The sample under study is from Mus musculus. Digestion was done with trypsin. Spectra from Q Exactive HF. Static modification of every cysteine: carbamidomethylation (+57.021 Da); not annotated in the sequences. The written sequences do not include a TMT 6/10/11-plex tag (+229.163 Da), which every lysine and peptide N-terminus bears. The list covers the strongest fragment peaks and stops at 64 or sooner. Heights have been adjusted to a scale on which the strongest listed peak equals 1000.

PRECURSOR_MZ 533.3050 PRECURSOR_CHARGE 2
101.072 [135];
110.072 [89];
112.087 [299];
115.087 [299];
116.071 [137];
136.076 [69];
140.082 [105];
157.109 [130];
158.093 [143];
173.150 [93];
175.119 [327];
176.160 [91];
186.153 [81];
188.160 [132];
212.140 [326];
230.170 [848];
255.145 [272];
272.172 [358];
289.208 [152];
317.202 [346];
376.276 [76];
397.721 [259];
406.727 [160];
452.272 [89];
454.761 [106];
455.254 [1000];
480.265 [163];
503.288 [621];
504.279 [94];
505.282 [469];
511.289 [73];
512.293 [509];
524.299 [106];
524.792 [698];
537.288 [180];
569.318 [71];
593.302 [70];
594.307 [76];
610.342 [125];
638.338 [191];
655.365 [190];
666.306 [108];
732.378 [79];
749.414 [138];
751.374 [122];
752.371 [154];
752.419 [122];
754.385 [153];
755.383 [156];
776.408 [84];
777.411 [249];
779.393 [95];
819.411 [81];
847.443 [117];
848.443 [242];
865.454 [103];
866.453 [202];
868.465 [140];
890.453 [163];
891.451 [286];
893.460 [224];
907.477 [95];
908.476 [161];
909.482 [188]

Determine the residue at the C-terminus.
The residue is arginine (R).

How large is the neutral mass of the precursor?
Neutral mass = 2 × (m/z − 1.00728) = 1064.595 Da.

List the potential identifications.
SYGTRPR - 99%

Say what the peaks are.
- 175.12: y1
- 272.17: y2
- 749.41: y6
- 317.20: b1
- 480.27: b2
- 537.29: b3
- 638.34: b4
- 397.72: b5²⁺
- 157.11: y1-H2O
- 158.09: y1-NH3
- 255.15: y2-NH3
- 512.29: y4-NH3
- 569.32: y5-NH3
- 732.38: y6-NH3
- 777.41: b5-NH3
- 289.21: a1
- 452.27: a2
- 610.34: a4
- 524.30: precursor-H2O²⁺
- 524.79: precursor-NH3²⁺
- 112.09: imm. R-NH3
- 136.08: imm. Y
- 230.17: intact tag